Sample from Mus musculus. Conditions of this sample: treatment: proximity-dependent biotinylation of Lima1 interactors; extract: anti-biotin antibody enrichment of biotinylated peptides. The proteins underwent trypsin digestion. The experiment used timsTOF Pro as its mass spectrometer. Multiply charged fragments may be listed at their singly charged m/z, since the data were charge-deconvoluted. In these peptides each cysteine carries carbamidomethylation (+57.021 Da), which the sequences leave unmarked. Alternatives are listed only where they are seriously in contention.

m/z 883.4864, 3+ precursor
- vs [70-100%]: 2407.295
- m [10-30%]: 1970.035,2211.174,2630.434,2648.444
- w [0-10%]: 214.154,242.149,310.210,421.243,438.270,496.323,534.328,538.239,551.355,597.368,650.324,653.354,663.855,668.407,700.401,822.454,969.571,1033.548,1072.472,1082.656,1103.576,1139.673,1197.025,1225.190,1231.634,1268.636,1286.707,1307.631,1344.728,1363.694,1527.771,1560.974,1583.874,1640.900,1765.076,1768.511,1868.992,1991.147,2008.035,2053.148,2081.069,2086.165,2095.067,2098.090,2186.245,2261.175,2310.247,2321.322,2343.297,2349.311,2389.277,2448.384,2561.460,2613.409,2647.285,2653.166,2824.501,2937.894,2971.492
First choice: QIPVLQTNNGPSLM(+15.99)GLSTIATHLVK (prob. 0.99)
Monoisotopic mass: 2647.4367 Da | Bond coverage: 16 of 24 | Protein: Eukaryotic translation elongation factor 1 epsilon-1 (Eef1e1, Q9D1M4) | Location: 29-53 | Organism: Mus musculus | Neutral mass: 2647.437 Da | Order taken from the database: Q1-I2, P11-S12, S17-I19, H22-K25
Peaks accounted for:
mz,ion
214.154,a2
242.149,b2
310.210,int IPV
421.243,b4-NH3
438.270,b4
496.323,y4
534.328,b5-NH3
551.355,b5
597.368,y5
668.407,y6
700.401,y13(2+)
969.571,y9
1082.656,y10
1139.673,y11
1231.634,b12-H2O
1286.707,y12
1344.728,b13-H2O
1583.874,y15
1640.900,y16
1868.992,y18
1970.035,y19
2081.069,y20-NH3
2098.090,y20
2211.174,y21
2310.247,y22
2343.297,y23-CH4SO
2389.277,y23-H2O
2407.295,y23
2648.444,precursor